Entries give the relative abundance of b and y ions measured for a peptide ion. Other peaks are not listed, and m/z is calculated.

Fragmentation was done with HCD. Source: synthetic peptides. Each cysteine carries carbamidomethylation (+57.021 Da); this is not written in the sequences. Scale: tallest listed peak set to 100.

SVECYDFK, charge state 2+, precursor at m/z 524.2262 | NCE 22
(147.11,2) [y1]  (187.11,38) [b2]  (294.18,10) [y2]
(316.15,4) [b3]  (366.65,1) [y5++]  (409.21,4) [y3]
(431.18,12) [y6++]  (476.18,1) [b4]  (480.71,4) [y7++]
(572.27,7) [y4]  (732.30,19) [y5]  (754.27,2) [b6]
(861.34,100) [y6]  (960.41,1) [y7]

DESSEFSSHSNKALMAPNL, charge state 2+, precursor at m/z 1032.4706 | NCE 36
(132.10,1) [y1]  (245.08,26) [b2]  (246.14,32) [y2]
(332.11,10) [b3]  (343.20,100) [y3]  (414.23,16) [y4]
(419.14,3) [b4]  (545.28,1) [y5]  (548.18,4) [b5]
(703.79,7) [b13++]  (1006.37,6) [b9]  (1093.41,5) [b10]
(1207.45,5) [b11]  (1335.54,3) [b12]  (1406.58,3) [b13]
(1519.67,2) [b14]

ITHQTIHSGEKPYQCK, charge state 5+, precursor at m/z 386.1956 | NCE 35
(147.11,24) [y1]  (307.14,70) [y2]  (348.16,48) [y5++]
(411.86,21) [y10+++]  (412.21,19) [y6++]  (435.20,19) [y3]
(480.26,13) [b4]  (505.24,20) [y8++]  (548.76,38) [y9++]
(581.30,7) [b5]  (598.27,40) [y4]  (617.29,17) [y10++]
(695.32,100) [y5]  (823.41,8) [y6]  (1096.51,9) [y9]

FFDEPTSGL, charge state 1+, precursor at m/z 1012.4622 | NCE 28
(132.10,1) [y1]  (276.16,5) [y3]  (295.14,5) [b2]
(377.20,4) [y4]  (410.17,12) [b3]  (474.26,100) [y5]
(539.21,10) [b4]  (603.30,4) [y6]  (636.27,3) [b5]
(718.33,2) [y7]  (737.31,3) [b6]  (824.35,5) [b7]
(881.37,4) [b8]

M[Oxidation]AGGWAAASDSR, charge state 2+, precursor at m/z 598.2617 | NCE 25
(175.12,1) [y1]  (219.08,51) [b2]  (262.15,30) [y2]
(276.10,11) [b3]  (333.12,18) [b4]  (377.18,7) [y3]
(432.20,1) [y8++]  (464.21,26) [y4]  (489.23,2) [y10++]
(519.20,29) [b5]  (535.25,44) [y5]  (590.24,26) [b6]
(606.28,71) [y6]  (661.28,14) [b7]  (677.32,100) [y7]
(732.31,9) [b8]  (819.35,2) [b9]  (863.40,30) [y8]
(920.42,33) [y9]  (934.37,7) [b10]  (977.44,80) [y10]
(1048.48,11) [y11]

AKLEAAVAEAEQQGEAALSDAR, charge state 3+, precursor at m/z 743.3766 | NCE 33
(175.12,11) [y1]  (200.14,12) [b2]  (246.16,95) [y2]
(257.16,1) [b5++]  (281.15,1) [y5++]  (313.22,5) [b3]
(342.21,3) [b7++]  (361.18,12) [y3]  (377.73,4) [b8++]
(442.27,12) [b4]  (448.22,47) [y4]  (477.77,3) [b10++]
(509.25,2) [y10++]  (513.30,15) [b5]  (542.29,4) [b11++]
(561.30,52) [y5]  (573.28,1) [y11++]  (584.34,24) [b6]
(606.32,3) [b12++]  (632.34,61) [y6]  (670.35,4) [b13++]
(683.41,40) [b7]  (698.86,3) [b14++]  (703.37,74) [y7]
(754.45,22) [b8]  (763.38,2) [b15++]  (832.42,23) [y8]
(834.42,2) [b17++]  (883.49,28) [b9]  (889.44,100) [y9]
(954.53,20) [b10]  (1017.50,30) [y10]  (1083.57,16) [b11]
(1145.55,8) [y11]  (1211.63,6) [b12]  (1274.60,4) [y12]
(1339.69,1) [b13]  (1345.63,2) [y13]

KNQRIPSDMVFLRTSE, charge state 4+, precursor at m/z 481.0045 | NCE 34
(148.06,21) [y1]  (235.09,3) [y2]  (243.15,1) [b2]
(264.16,1) [b4++]  (303.17,1) [y5++]  (320.70,1) [b5++]
(336.14,1) [y3]  (369.22,1) [b6++]  (376.70,6) [y6++]
(412.74,3) [b7++]  (470.25,100) [b8++]  (492.24,26) [y4]
(535.77,50) [b9++]  (562.98,1) [b14+++]  (585.31,17) [b10++]
(591.99,1) [b15+++]  (605.33,55) [y5]  (640.39,4) [b5]
(658.84,2) [b11++]  (752.39,71) [y6]  (851.46,5) [y7]
(939.50,10) [b8]  (1070.54,5) [b9]

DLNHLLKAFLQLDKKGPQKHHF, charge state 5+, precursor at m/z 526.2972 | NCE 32
(166.09,100) [y1]  (220.61,5) [y3++]  (229.12,30) [b2]
(303.15,71) [y2]  (369.55,22) [y9+++]  (397.21,12) [y6++]
(425.72,21) [y7++]  (440.20,14) [y3]  (480.22,22) [b4]
(489.77,25) [y8++]  (525.96,29) [y13+++]  (526.80,51) [b9++]
(553.81,41) [y9++]  (574.99,19) [y14+++]  (583.34,26) [b10++]
(593.30,56) [b5]  (598.67,43) [y15+++]  (611.33,65) [y10++]
(641.36,43) [y16+++]  (647.37,15) [b11++]  (667.87,70) [y11++]
(679.06,10) [y17+++]  (706.39,58) [b6]  (716.75,18) [y18+++]
(731.90,38) [y12++]  (761.42,13) [b13++]  (788.44,36) [y13++]
(793.41,11) [y6]  (850.43,18) [y7]  (897.49,23) [y15++]